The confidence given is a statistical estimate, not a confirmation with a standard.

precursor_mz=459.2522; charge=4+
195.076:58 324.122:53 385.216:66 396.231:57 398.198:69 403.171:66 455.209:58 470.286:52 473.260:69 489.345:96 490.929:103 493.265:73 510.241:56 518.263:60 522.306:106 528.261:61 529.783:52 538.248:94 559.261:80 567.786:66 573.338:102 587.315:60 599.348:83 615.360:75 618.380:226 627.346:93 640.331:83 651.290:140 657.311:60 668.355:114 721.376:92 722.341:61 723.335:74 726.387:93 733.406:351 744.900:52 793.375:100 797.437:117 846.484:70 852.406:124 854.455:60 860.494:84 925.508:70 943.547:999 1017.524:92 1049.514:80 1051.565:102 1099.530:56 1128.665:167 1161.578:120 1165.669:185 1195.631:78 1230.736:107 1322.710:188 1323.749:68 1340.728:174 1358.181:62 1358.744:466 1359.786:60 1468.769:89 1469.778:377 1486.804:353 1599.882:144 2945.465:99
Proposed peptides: {"AYLQETGKPLDETLKK": 0.99}
Modified residues: none; Calculated mass: 1832.9884 Da; Error: -4.7 ppm; Cleavages seen: 10 of 15; Protein: Annexin A1 (ANXA1, P04083); Protein positions: 83-98; Species: Homo sapiens
Annotated peaks: int(PLDE) at 455.209; y4 at 489.345; y11(2+) at 615.360; y5 at 618.380; y6 at 733.406; y7 at 846.484; y8 at 943.547; y10 at 1128.665; y12-H2O at 1340.728; y12 at 1358.744; y13-NH3 at 1469.778; y13 at 1486.804; y14 at 1599.882

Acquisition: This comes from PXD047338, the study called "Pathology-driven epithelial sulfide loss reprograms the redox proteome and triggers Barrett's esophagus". Sample organism: Homo sapiens. Experimental condition: material: esophageal biopsy. enzyme=trypsin. Instrument used: timsTOF Pro 2.